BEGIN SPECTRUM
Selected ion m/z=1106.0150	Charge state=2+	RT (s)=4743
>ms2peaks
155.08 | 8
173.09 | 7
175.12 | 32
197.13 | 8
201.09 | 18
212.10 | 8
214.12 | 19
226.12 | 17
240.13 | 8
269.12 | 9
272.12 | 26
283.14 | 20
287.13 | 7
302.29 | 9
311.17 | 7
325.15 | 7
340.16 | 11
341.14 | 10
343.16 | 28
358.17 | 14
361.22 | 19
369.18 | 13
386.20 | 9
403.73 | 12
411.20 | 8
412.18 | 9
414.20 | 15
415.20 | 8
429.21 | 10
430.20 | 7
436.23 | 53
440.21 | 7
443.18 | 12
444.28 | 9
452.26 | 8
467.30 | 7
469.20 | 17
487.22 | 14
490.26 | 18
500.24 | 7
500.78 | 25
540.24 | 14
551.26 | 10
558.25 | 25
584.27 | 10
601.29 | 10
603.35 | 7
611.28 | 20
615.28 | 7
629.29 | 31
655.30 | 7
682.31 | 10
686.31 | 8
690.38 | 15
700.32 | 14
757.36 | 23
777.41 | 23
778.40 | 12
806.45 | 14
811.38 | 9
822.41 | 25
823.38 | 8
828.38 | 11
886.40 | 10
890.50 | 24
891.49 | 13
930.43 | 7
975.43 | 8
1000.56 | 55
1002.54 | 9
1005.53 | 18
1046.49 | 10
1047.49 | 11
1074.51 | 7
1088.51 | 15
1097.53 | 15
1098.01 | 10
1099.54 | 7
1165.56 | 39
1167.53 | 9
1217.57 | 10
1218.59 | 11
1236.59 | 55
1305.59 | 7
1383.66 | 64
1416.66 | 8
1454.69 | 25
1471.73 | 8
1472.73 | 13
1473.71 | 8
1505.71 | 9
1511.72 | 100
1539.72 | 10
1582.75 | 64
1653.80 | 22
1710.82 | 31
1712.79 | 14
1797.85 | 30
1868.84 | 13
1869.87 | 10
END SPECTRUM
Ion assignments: 173.09 -> int AE-CO | 175.12 -> y1 | 201.09 -> int AE | 214.12 -> b3 | 272.12 -> int AAE | 287.13 -> int ASGA | 325.15 -> b4-H2O | 343.16 -> b4 | 361.22 -> y3 | 386.20 -> a5 | 414.20 -> b5 | 490.26 -> y4 | 540.24 -> b7-H2O | 558.25 -> b7 | 603.35 -> y5 | 611.28 -> b8-H2O | 629.29 -> b8 | 682.31 -> b9-H2O | 690.38 -> y6 | 700.32 -> b9 | 757.36 -> b10 | 777.41 -> y7 | 828.38 -> b11 | 890.50 -> y8 | 1005.53 -> y9 | 1046.49 -> b13 | 1047.49 -> b13 isotope | 1165.56 -> y10 | 1218.59 -> y11-H2O | 1236.59 -> y11 | 1383.66 -> y12 | 1454.69 -> y13 | 1511.72 -> y14 | 1582.75 -> y15 | 1653.80 -> y16 | 1710.82 -> y17 | 1797.85 -> y18
Sequence: AAAEASGAAGAFAC(cam)DLSSLESVR
Confidence in the match: 90%
Chemical formula: C91H147N27O35S
Theoretical neutral mass: 2210.0274 Da
Share of listed intensity explained: 55%
Bonds covered: 19 of 22

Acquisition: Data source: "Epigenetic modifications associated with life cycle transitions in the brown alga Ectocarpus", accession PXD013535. Source species: Ectocarpus siliculosus. Recorded for this sample: strain: Ec32; material: histones from isolated nuclei; extract: acid-extracted histones, SDS-PAGE gel band, protease digest. Enzyme: trypsin. Which instrument and fragmentation? Q Exactive HF-X and HCD.